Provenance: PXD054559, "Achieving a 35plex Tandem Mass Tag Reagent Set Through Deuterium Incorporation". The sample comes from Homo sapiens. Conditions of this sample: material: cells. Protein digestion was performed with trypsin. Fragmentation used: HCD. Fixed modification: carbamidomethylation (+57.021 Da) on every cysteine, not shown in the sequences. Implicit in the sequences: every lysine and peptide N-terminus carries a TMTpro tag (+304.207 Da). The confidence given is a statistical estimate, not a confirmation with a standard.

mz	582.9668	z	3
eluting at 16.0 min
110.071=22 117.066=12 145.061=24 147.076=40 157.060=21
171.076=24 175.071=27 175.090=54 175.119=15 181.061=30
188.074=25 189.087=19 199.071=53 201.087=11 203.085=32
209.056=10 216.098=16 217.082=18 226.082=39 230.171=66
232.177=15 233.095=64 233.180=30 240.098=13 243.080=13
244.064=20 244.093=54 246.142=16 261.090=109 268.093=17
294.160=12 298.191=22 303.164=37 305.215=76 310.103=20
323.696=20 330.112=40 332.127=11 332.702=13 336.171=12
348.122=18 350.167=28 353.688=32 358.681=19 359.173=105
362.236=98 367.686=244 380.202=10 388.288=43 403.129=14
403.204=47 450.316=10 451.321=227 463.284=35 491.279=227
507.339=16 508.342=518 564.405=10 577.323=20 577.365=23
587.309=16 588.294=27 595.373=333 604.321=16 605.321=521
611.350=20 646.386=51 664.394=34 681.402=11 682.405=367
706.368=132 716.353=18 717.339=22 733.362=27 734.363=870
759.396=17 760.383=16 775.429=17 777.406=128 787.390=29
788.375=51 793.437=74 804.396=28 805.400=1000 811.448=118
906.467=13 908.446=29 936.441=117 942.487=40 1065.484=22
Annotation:
y1	451.321
y2	508.342
y3	595.373
y3(2+)	298.191
y4	682.405
y5	811.448
y6	942.487
b1	362.236
b2	491.279
b3	605.321
b4	734.363
b5	805.400
b6	936.441
b7	1065.484
y3-H2O	577.365
y4-H2O	664.394
y4-H2O(2+)	332.702
y5-H2O	793.437
b3-H2O	587.309
b3-NH3	588.294
b4-H2O	716.353
b4-NH3	717.339
b5-H2O	787.390
b5-NH3	788.375
a2	463.284
a3	577.323
a4	706.368
a5	777.406
a6	908.446
internal SG-CO	117.066
internal SG	145.061
internal SS-CO	147.076
internal SS-H2O	157.060
internal SS	175.071
internal AM-CO	175.090
internal ES-CO	189.087
internal ES-H2O	199.071
internal EA	201.087
internal AM	203.085
internal EN-CO	216.098
internal ES	217.082
internal EN-H2O	226.082
internal ME-CO	233.095
internal ME-H2O	243.080
internal EN	244.093
internal ME	261.090
internal MES-H2O	330.112
internal EAM	332.127
internal MES	348.122
tag ion	305.215
Peptide: GENEAMESSGK (secure, 99%)
Theoretical neutral mass: 1745.8751 Da | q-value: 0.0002 | Neutral mass: 1745.879 Da | Order not shown by the fragments: none